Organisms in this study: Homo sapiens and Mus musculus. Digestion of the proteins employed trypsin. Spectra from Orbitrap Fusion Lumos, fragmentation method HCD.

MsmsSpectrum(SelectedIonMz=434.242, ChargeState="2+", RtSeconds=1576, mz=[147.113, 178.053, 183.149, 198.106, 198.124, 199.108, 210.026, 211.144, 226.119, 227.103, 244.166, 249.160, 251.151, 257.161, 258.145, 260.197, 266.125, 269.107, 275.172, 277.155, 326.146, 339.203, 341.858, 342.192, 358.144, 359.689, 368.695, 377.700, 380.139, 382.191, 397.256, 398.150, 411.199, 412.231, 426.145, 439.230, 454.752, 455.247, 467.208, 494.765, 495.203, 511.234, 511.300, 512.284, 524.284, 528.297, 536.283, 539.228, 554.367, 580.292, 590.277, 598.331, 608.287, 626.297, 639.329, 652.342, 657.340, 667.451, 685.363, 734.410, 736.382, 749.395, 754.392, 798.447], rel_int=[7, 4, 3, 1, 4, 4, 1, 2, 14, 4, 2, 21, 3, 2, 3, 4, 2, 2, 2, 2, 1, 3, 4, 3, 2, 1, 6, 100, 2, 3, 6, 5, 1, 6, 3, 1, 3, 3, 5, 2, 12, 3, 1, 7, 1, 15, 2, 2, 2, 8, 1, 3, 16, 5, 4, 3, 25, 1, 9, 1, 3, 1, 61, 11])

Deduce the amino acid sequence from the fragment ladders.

The precursor is at m/z 434.242, its charge is 2+, and its neutral mass is 866.469 Da.

y series, read from the C-terminus, beginning at water plus a proton (19.018):
y1 147.113: +128.095 = K
y2 260.197: +113.084 = L/I
y3 397.256: +137.059 = H
y4 528.297: +131.041 = M
y5 657.340: +129.043 = E
y6 754.392: +97.052 = P
Delta mass, final y ion to intact peptide (MH+): 113.08 = L/I

b series from the N-terminal end, starting value H+ (1.007):
b2 211.144: +210.137 = maybe L/I + P; order not shown
b? 608.287: +397.143 = residues left unassigned
From the last b ion to the whole peptide (MH+, less water): 241.18 = maybe K + L/I; order not shown

We match the spectrum to IPEMHLK, calculated mass 866.468 Da. The steps do not tell L from I, so the letters chosen there are not shown by the ladders.

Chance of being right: 99%
Assignments:
377.700 → y6^2
754.392 → y6
657.340 → y5
608.287 → b5
528.297 → y4
495.203 → int(PEMH)
580.292 → a5
147.113 → y1
397.256 → y3
368.695 → y6-H2O^2
398.150 → int(EMH)
227.103 → int(PE)
260.197 → y2
639.329 → y5-H2O
199.108 → int(PE-CO)
251.151 → int(HL)
183.149 → a2
511.234 → int(EMHL)
382.191 → int(MHL)
736.382 → y6-H2O
269.107 → int(MH)
211.144 → b2
358.144 → int(PEM)
380.139 → int(EMH-H2O)
590.277 → b5-H2O